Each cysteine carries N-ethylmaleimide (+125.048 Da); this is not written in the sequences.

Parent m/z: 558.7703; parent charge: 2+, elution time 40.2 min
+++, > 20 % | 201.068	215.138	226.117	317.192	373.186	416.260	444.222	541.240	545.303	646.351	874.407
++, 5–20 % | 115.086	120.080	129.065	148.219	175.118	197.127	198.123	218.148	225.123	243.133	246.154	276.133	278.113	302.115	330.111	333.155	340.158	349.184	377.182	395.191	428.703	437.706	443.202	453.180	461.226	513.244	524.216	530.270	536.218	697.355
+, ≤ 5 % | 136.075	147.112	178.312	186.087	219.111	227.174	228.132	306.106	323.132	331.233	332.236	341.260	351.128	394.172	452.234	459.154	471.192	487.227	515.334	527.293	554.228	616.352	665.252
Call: EICTEVAAR, 99%
Formula: C46H77N13O17S; Theoretical neutral mass: 1115.5281 Da; Matched intensity: 43%; Backbone bonds with an ion: 7 of 8; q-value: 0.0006; Measured neutral mass: 1115.526 Da
Annotated peaks:
y(1)	175.118
a(2)	215.138
b(2)-H2O	225.123
b(2)	243.133
y(2)	246.154
internal CT-CO	302.115
y(3)	317.192
internal CT	330.111
y(4)	416.260
y(7)-H2O²⁺	428.703
y(7)²⁺	437.706
b(3)-H2O	453.180
internal CTE	459.154
b(3)	471.192
y(5)-H2O	527.293
y(5)	545.303
b(4)-H2O	554.228
y(6)	646.351
y(7)	874.407

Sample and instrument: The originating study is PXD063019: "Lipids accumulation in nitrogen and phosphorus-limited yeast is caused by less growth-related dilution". Species listed for the study: Yarrowia lipolytica and Rhodotorula toruloides. Experimental condition: strain: IFO0880; material: cells; method: label-free data-dependent acquisition, Orbitrap Fusion Lumos. Proteins were digested with trypsin. Fragmentation method: HCD.